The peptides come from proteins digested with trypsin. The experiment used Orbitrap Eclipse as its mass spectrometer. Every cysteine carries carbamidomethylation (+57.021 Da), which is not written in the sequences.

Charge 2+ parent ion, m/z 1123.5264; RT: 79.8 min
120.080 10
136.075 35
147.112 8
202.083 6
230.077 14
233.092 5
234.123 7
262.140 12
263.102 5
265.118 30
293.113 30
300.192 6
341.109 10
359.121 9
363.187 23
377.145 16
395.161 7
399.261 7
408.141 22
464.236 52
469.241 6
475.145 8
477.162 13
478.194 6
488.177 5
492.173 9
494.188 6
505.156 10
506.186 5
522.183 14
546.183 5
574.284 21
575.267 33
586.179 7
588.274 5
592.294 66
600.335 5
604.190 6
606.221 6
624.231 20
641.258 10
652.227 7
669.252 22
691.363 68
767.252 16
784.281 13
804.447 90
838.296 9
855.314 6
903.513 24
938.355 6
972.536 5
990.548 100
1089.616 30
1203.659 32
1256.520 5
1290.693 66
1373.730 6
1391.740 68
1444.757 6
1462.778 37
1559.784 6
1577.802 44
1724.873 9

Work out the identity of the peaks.
y9	990.548
y7	804.447
y6	691.363
y13	1391.740
y5	592.294
y12	1290.693
y4	464.236
y15	1577.802
y14	1462.778
imm Y	136.075
y5-NH3	575.267
y11	1203.659
b2	293.113
y10	1089.616
a2	265.118
y8	903.513
y3	363.187
b5	669.252
b3	408.141
y5-H2O	574.284
int DNF	377.145
b6-NH3	767.252
b4	522.183
int DN	230.077
b6	784.281
y2	262.140
int EDN-H2O	341.109
imm F	120.080
a5	641.258
b4-NH3	505.156
int EDN	359.121
y16	1724.873
int DNFD	492.173
b7-NH3	838.296
y1	147.112
int VSVL	399.261
b5-NH3	652.227
y13-H2O	1373.730
int SVL	300.192
a4	494.188
int SN	202.083
b7	855.314
b8-H2O	938.355
y14-H2O	1444.757
y15-H2O	1559.784
y9-H2O	972.536
int FD	263.102
int EDNF	506.186

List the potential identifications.
YEDNFDATSNVSVLVQTTDK (confident)

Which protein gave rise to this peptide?
Oxygen-evolving enhancer protein 2, chloroplastic (PSBP, P16059, Pisum sativum), residues 122 to 141; number of other genes with the same peptide: 1.

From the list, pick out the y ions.
y1, y2, y3, y4, y5, y6, y7, y8, y9, y10, y11, y12, y13, y14, y15 and y16.

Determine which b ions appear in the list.
b2, b3, b4, b5, b6 and b7.